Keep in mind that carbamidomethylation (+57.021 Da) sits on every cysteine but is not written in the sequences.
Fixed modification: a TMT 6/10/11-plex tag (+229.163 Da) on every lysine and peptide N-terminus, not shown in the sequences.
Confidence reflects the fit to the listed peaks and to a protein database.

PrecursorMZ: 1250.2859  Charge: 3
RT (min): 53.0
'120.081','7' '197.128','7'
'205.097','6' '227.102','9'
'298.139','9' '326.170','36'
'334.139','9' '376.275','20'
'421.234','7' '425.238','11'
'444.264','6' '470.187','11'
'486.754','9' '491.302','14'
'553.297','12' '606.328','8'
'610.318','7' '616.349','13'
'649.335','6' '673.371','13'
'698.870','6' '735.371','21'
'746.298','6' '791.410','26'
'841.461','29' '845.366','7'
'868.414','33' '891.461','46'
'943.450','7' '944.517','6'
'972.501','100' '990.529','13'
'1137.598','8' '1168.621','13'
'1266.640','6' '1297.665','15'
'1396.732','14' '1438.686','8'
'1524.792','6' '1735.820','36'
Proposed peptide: VDTAGPAMPVEVQGFEGVPEAGDEFVGVEDDK [very high, 99%]
Precursor error: +3.4 ppm
Explained intensity: 87%
From protein: Translation initiation factor IF-2 (infB, A0A6P1ZGM7)
Protein's organism: Oceanidesulfovibrio marinus
Measured neutral mass: 3747.836 Da
Marked peaks:
imm. F: 120.081
internal PV: 197.128
internal GF: 205.097
internal PE: 227.102
internal PEA: 298.139
internal PVE: 326.170
internal GFE: 334.139
y1+: 376.275
internal PVEV: 425.238
b2+: 444.264
internal PEAGD: 470.187
y2+: 491.302
internal PVEVQ: 553.297
y3+: 606.328
internal PVEVQG: 610.318
b4+: 616.349
b5+: 673.371
y4+: 735.371
b7+: 841.461
y14++: 868.414
y6+: 891.461
b8+: 972.501
y7+: 990.529
y8+: 1137.598
b10+: 1168.621
y9+: 1266.640
b11+: 1297.665
b12+: 1396.732
y11+: 1438.686
b13+: 1524.792
y14+: 1735.820

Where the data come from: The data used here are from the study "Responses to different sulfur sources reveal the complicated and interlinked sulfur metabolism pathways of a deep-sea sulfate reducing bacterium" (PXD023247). The sample derives from Oceanidesulfovibrio marinus. Sample conditions: run type: fraction series; strain: CS1; material: cells. The sample was digested using trypsin. Note that the data were acquired on Q Exactive Plus with HCD fragmentation.